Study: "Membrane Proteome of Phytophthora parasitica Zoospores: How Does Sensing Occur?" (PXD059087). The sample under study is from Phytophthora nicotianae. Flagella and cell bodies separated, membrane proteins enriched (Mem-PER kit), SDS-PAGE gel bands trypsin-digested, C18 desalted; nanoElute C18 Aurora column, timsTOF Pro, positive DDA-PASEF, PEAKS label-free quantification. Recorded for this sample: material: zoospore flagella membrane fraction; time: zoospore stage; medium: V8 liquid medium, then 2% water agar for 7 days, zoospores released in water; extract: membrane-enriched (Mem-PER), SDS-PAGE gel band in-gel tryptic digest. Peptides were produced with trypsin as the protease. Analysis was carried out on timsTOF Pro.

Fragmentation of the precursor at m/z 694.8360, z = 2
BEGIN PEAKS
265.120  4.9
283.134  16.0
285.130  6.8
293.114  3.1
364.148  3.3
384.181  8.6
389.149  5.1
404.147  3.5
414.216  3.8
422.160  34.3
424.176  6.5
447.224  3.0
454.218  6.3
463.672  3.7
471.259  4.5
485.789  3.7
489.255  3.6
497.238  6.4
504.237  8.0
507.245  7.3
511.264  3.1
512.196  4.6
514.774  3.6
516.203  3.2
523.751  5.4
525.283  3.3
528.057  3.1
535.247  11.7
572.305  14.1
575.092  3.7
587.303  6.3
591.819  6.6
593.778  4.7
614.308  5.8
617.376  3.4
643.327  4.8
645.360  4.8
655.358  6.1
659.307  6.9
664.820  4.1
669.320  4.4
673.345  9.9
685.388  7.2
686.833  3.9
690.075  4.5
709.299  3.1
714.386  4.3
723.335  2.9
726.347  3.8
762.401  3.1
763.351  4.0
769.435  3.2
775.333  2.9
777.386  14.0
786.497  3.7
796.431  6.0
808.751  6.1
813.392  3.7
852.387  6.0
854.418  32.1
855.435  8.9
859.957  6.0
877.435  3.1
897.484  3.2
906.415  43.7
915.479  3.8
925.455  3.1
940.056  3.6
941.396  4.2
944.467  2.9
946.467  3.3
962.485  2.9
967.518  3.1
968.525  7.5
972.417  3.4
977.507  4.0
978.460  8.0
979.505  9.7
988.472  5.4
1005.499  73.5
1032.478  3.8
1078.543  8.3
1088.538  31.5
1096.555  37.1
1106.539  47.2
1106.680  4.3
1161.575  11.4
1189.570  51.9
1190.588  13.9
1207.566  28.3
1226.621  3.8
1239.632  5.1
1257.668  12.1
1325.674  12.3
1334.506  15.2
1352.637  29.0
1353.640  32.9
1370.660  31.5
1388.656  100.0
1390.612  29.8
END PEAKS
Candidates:
- YEEIKNEVTTY - 0.99
PTMs: none
Formula: C62H93N13O23
Calculated mass: 1387.6507 Da
Precursor mass error: +4.8 ppm
Intensity explained: 45%
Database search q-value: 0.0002
Measured neutral mass: 1387.657 Da
Termini: one end was not made by the enzyme
Order not shown by the fragments: Y1-E2
Interpreted peaks: 265.12 a2, 283.13 y2, 293.11 b2, 384.18 y3, 404.15 b3-18, 422.16 b3, 471.26 int. KNEV, 535.25 b4, 709.30 y6-17, 726.35 y6, 777.39 b6, 854.42 y7, 906.42 b7, 967.52 y8, 977.51 a8, 988.47 b8-17, 1005.50 b8, 1078.54 y9-18, 1088.54 b9-18, 1096.56 y9, 1106.54 b9, 1189.57 b10-18, 1190.59 b10-17, 1207.57 b10